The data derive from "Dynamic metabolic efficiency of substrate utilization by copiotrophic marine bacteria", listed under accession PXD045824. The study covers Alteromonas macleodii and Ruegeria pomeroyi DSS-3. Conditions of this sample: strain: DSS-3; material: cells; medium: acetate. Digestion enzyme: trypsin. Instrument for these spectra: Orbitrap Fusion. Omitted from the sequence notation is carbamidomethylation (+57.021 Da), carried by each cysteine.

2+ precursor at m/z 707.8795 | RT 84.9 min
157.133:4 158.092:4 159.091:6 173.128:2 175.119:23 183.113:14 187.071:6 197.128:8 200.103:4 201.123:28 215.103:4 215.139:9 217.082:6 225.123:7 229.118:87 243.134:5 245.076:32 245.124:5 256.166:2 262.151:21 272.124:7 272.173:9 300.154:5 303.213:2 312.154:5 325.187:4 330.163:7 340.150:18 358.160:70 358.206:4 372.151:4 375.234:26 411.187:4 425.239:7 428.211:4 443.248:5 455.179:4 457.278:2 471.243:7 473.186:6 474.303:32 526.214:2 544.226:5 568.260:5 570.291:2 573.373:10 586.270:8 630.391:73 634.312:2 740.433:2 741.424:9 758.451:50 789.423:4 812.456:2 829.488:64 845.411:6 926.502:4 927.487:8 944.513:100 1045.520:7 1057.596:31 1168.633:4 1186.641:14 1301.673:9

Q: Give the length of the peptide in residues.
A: The peptide is 13 residues long.

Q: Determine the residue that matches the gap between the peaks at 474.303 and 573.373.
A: Gap: 99.070 | Match: valine (V) | Residue mass: 99.068

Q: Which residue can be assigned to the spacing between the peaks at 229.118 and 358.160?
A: For a gap of 129.042, the match is glutamate (E), with residue mass 129.043.

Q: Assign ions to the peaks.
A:
y1 +R: 175.119
y2 +S: 262.151
y3 +L: 375.234
y4 +V: 474.303
y5 +V: 573.373
y6 +G: 630.391
y7 +Q: 758.451
y8 +A: 829.488
y9 +D: 944.513
y10 +L: 1057.596
y11 +E: 1186.641
y12 +D: 1301.673
b2 +LD: 229.118
b3 +E: 358.160
b4 +L: 471.243
b5 +D: 586.270
y1-NH3: 158.092
y2-NH3: 245.124
y3-NH3: 358.206
y4-NH3: 457.278
y7-H2O: 740.433
y7-NH3: 741.424
y8-NH3: 812.456
y9-H2O: 926.502
y9-NH3: 927.487
y11-H2O: 1168.633
b3-H2O: 340.150
b5-H2O: 568.260
a2: 201.123
a3: 330.163
a4: 443.248
int. DA: 187.071
int. AQ: 200.103
int. EL-CO: 215.139
int. DE-CO: 217.082
int. EL-H2O: 225.123
int. EL: 243.134
int. DE: 245.076
int. GVV: 256.166
int. LDA: 300.154
int. DAQG: 372.151
int. LDAQ: 428.211
int. DELD: 473.186

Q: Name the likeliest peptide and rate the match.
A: LDELDAQGVVLSR
Probability correct: 0.99

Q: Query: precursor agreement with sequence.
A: Calculation gives m/z 707.8805, hence an error of -1.3 ppm.

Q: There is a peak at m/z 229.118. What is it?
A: The ion b2 gives the peak at m/z 229.118; it corresponds to the first 2 residues (LD), charge 1+.

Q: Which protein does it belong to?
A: LysM domain protein (SPO2336, Q5LQZ6, Ruegeria pomeroyi), residues 458 to 470.

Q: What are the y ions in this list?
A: y1, y2, y3, y4, y5, y6, y7, y8, y9, y10, y11 and y12.